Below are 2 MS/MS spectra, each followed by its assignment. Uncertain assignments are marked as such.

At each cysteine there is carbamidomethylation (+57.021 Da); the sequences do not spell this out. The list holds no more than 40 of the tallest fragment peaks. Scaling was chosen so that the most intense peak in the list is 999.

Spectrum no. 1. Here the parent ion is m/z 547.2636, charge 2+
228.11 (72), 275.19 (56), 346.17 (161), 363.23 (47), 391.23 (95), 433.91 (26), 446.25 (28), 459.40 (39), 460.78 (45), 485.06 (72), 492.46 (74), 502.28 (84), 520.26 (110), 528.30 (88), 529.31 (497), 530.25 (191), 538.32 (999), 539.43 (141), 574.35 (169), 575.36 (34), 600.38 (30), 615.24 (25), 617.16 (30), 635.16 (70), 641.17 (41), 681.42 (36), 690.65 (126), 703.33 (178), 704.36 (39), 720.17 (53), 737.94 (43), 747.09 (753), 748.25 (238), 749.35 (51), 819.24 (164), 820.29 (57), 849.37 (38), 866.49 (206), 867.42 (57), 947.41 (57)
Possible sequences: {"[+26.0157]-M[+15.9949]TADKDKDK": "likely"}
Assigned peaks: 275.19 -> b2, 346.17 -> b3, 460.78 -> y8²⁺, 538.32 -> prec-H2O²⁺, 615.24 -> y5-H2O, 819.24 -> y7, 820.29 -> y7 isotope, 947.41 -> b8

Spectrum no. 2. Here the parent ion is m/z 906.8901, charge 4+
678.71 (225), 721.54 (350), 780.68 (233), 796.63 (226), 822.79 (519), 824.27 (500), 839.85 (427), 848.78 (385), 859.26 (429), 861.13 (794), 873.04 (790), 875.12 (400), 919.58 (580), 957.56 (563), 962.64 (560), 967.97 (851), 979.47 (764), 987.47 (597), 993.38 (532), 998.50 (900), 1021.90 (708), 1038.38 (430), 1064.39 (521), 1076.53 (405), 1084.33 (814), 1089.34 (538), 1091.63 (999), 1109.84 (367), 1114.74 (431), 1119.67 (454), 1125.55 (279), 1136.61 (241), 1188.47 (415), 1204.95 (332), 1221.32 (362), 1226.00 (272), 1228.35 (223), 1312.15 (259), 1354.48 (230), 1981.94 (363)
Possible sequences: {"ASSKGGGGYTCQ[+0.9840]SGSGWDEFTKHVTSECLGWMR": "likely", "ASSKGGGGYTCQSGSGWDEFTKHVTSECLGWMR as its M+1 isotope": "unlikely"}
Either deamidation, or the instrument picked a heavier isotope.
Assigned peaks, taking the likeliest candidate: 796.63 -> b23³⁺, 824.27 -> y21³⁺, 873.04 -> b18²⁺, 998.50 -> y16²⁺, 1038.38 -> y8, 1091.63 -> y17²⁺, 1125.55 -> b22²⁺

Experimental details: Digestion protease: trypsin. What were the spectra measured on? LTQ Orbitrap Velos. MS2 resolution: low (0.5 m/z tolerance).